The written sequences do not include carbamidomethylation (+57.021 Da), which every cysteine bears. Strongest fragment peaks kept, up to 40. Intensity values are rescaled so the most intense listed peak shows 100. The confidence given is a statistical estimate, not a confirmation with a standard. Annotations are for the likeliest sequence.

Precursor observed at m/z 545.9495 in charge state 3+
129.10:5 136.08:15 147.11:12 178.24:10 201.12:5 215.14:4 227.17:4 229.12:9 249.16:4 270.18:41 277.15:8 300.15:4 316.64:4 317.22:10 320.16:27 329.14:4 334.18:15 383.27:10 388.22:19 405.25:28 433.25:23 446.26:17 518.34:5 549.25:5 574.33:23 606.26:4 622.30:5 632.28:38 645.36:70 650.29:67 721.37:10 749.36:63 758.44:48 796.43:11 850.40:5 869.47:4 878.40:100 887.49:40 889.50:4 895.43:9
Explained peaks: {"129.10": "y1-H2O", "136.08": "imm Y", "147.11": "y1", "201.12": "internal TV", "229.12": "internal VE", "300.15": "internal EAV", "316.64": "b5-H2O 2+", "317.22": "y3", "329.14": "internal AQE", "446.26": "y4", "549.25": "b4", "574.33": "y5", "622.30": "a5", "632.28": "b5-H2O", "645.36": "y6", "650.29": "b5", "721.37": "a6", "749.36": "b6", "758.44": "y7", "850.40": "a7", "869.47": "y8-H2O", "878.40": "b7", "887.49": "y8"}
Suggested sequence: NRDYTVELAQEAVK
Confidence in the match: very high, 99%
Modified residues: none
Calculated monoisotopic mass: 1634.8264 Da
Bonds covered: 9 of 13
Source protein: tRNA (adenine(58)-N(1))-methyltransferase non-catalytic subunit TRM6 (LOC113492606, A0A7E5VCB6)
Protein positions: 62-75
Observed mass: 1634.827 Da

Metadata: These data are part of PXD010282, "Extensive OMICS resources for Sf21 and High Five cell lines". Organisms in this study: Spodoptera frugiperda and Trichoplusia ni. Sample details: strain: High Five; material: cells; extract: tryptic peptides, high pH reversed-phase prefractionated; method: MaxQuant Andromeda peak list, HCD FTMS. Protease: trypsin. These are deconvoluted peaks, so an ion of higher charge, the precursor included, can appear at its 1+ m/z.